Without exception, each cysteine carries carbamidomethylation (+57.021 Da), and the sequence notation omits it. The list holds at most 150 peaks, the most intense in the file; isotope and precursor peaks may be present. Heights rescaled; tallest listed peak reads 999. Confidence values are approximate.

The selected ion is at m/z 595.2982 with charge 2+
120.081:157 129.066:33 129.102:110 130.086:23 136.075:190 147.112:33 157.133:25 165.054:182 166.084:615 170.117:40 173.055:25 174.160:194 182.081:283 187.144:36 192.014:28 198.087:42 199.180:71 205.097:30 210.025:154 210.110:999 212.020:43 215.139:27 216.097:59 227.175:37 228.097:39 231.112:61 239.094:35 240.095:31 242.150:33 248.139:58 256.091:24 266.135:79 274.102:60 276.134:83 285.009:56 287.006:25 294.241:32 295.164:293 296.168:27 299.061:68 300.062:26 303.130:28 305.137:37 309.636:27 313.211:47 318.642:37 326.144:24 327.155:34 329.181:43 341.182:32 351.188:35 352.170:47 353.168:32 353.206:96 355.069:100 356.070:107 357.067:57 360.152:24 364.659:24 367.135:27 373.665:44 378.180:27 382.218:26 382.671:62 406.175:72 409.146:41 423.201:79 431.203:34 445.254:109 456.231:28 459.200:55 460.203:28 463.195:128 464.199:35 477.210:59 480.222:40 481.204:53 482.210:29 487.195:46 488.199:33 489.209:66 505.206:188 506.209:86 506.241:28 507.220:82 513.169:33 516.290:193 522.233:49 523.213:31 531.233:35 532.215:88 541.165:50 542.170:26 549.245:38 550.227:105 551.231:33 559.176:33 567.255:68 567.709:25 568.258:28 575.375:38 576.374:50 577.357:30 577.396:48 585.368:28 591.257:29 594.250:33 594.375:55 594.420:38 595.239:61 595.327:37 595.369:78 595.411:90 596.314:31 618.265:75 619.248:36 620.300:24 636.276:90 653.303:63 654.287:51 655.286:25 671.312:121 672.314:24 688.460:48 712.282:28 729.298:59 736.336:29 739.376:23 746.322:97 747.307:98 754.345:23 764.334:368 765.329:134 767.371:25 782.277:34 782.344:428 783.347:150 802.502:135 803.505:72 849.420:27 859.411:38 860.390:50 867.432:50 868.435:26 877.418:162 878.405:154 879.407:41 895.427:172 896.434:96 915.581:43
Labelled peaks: [(182.081, "y1 +Y"), (295.164, "y2 +I"), (276.134, "b2 +QF"), (423.201, "b3 +F"), (480.222, "b4 +G"), (567.255, "b5 +S"), (654.287, "b6 +S"), (782.344, "b7 +Q"), (895.427, "b8 +I"), (406.175, "b3-NH3"), (463.195, "b4-NH3"), (549.245, "b5-H2O"), (550.227, "b5-NH3"), (636.276, "b6-H2O"), (764.334, "b7-H2O"), (877.418, "b8-H2O"), (878.405, "b8-NH3"), (248.139, "a2"), (754.345, "a7"), (867.432, "a8"), (303.130, "internal SSQ"), (329.181, "internal SQI"), (360.152, "internal GSSQ"), (120.081, "Imm-F"), (136.075, "Imm-Y"), (296.168, "y2 13C"), (464.199, "b4-NH3 13C"), (551.231, "b5-NH3 13C"), (568.258, "b5 13C"), (655.286, "b6 13C"), (783.347, "b7 13C"), (868.435, "a8 13C"), (879.407, "b8-NH3 13C"), (896.434, "b8 13C")]
Top hit: QFFGSSQIIY 0.99
Elemental formula: C57H80N12O16
Theoretical neutral mass: 1188.5815 Da
Error: +0.3 ppm
Explained intensity: 32%
Bond coverage: 8 of 9
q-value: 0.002
From protein: Cell wall protein RBT1 (RBT1, Q59TP1)
Taxon: Candida albicans
Termini: one end was not made by the enzyme

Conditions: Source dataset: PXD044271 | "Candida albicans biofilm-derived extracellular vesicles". The sample material stems from Candida albicans. The sample: strain: SC5314; material: biofilm-derived extracellular vesicles; medium: RPMI 1640 with HEPES; time: 48 h biofilm growth. Proteins were digested with trypsin. The instrument in this experiment was Q Exactive HF.